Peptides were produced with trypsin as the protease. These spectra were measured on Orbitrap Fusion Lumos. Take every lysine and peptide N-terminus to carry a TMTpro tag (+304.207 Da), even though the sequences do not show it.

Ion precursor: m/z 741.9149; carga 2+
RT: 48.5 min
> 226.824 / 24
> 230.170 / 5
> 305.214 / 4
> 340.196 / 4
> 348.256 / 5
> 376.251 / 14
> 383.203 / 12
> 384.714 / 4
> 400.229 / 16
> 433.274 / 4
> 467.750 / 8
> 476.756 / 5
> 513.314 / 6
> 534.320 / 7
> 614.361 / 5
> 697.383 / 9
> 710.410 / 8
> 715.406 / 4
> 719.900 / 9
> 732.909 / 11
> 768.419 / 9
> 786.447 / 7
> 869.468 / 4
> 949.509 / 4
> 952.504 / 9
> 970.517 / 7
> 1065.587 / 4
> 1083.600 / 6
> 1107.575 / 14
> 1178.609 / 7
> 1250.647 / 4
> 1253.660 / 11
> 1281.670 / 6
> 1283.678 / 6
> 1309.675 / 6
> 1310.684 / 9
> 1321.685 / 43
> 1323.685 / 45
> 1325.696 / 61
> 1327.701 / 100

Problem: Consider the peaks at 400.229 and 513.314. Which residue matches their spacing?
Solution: Subtraction gives 113.085, which matches the residue mass of leucine or isoleucine (L/I) (113.084).

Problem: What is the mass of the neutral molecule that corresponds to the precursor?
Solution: Result 1481.815 Da; calc: (m/z − 1.00728) × 2.

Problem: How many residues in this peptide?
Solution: Length: 12 residues.

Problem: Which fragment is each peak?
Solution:
400.229	y4
513.314	y5
614.361	y6
715.406	y7
786.447	y8
949.509	y9
1107.575	y11
376.251	b1
433.274	b2
534.320	b3
697.383	b4
768.419	b5
869.468	b6
970.517	b7
1083.600	b8
383.203	y4-NH3
952.504	b7-H2O
1065.587	b8-H2O
348.256	a1
732.909	prec-H2O++
305.214	tag ion

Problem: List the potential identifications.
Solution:
1. AGTYATTLPAGR, 99%

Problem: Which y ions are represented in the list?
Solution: y4, y5, y6, y7, y8, y9 and y11.

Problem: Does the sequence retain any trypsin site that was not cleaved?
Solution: None present.